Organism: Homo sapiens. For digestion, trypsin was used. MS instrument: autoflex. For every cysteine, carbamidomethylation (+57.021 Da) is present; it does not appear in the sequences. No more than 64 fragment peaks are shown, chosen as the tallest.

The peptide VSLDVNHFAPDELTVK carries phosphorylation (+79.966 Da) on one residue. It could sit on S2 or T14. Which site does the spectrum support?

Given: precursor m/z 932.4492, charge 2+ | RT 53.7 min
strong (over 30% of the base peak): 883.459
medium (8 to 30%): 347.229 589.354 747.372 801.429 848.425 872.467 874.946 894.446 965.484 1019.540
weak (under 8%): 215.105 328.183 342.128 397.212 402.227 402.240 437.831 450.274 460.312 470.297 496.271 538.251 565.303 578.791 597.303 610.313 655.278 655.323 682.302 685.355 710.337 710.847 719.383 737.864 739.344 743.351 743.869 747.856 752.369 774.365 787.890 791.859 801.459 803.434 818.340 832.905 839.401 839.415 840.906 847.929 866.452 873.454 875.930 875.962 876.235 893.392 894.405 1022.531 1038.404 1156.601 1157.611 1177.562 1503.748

The modified site is S2, giving VS[Phospho]LDVNHFAPDELTVK. Judged by y7 at 801.429, y8 at 872.467 and y9 at 1019.540, the fit is to S2 and not to T14.

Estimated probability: 0.99
Fragment matches:
- 342.13: internal PDE
- 347.23: y3
- 397.21: b4-H3PO4
- 460.31: y4
- 496.27: b5-H3PO4
- 589.35: y5
- 610.31: b6-H3PO4
- 685.36: y12++
- 710.34: b13-H3PO4++
- 747.37: b7-H3PO4
- 801.43: y7
- 872.47: y8
- 883.46: prec-H3PO4++
- 894.45: b8-H3PO4
- 965.48: b9-H3PO4
- 1019.54: y9
- 1156.60: y10
- 1157.61: y10 iso1
- 1177.56: b11-H3PO4